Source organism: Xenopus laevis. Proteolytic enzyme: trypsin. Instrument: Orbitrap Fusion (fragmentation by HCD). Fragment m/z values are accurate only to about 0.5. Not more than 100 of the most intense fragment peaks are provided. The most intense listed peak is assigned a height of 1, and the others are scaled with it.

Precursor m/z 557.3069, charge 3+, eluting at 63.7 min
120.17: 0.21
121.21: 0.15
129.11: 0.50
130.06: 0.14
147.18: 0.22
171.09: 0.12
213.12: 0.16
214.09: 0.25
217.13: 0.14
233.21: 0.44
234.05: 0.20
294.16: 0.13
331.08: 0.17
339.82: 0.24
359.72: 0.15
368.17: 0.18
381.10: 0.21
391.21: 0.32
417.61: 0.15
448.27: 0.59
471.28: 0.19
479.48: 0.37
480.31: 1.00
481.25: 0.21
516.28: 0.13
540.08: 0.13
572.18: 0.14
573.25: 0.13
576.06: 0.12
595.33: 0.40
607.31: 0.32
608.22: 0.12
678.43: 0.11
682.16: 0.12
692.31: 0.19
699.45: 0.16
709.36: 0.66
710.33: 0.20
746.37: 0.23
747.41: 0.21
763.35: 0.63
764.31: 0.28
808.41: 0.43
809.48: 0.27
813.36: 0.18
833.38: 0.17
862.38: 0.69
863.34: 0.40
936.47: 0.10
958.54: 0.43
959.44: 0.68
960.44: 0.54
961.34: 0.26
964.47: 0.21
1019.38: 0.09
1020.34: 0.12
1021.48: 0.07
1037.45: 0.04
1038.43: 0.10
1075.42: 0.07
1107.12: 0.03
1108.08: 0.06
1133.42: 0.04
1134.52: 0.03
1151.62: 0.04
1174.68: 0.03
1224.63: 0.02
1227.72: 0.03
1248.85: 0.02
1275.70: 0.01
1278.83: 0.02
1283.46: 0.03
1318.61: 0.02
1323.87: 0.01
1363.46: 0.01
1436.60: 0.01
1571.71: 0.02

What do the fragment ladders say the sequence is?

Converting the precursor at m/z 557.3069 (3+) to neutral mass gives 1668.899 Da.

y ladder as read from the C-terminus, with water plus a proton (19.018) as the base:
y1 147.18: +128.16 = K/Q
y2 294.16: +146.98 = F
y3 391.21: +97.05 = P
y4 448.27: +57.06 = G
y5 595.33: +147.06 = F
y6 709.36: +114.03 = N
y7 808.41: +99.05 = V
y 964.47: +156.06 = a mass that would fit R, or G + V
From the final y ion to the whole peptide (MH+): 705.44 = a stretch of undetermined residues

The b ions, taken from the N-terminus, build up from a proton (1.007):
b 607.31: +606.30 = a stretch of undetermined residues
b 763.35: +156.04 = a mass that would fit R, or G + V
b 862.38: +99.03 = V
b 1075.42: +213.04 = a mass that would fit G + R, or N + V

From b 607.31, y 964.47 and the neutral mass: 99.13 = V
From b 763.35, y 964.47 and the neutral mass: 56.91 = G

Sequence with mass gaps: <gap 606.30>VGVVNFGPF(K/Q).

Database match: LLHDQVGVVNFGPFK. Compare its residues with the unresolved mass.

LLHDQ weighs 606.313, for the gap of 606.30.
Calculated mass 1668.899 Da; observed 1668.899 Da.

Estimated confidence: 99%
Fragment matches: 120.17 [immonium F], 129.11 [y_1-H2O], 147.18 [y_1], 294.16 [y_2], 391.21 [y_3], 448.27 [y_4], 595.33 [y_5], 607.31 [b_5], 608.22 [b_5 isotope], 678.43 [a_6], 692.31 [y_6-NH3], 709.36 [y_6], 710.33 [y_6 isotope], 746.37 [b_7-NH3], 763.35 [b_7], 764.31 [b_7 isotope], 808.41 [y_7], 809.48 [y_7 isotope], 862.38 [b_8], 863.34 [b_8 isotope], 964.47 [y_9], 1075.42 [b_10], 1174.68 [y_11-NH3]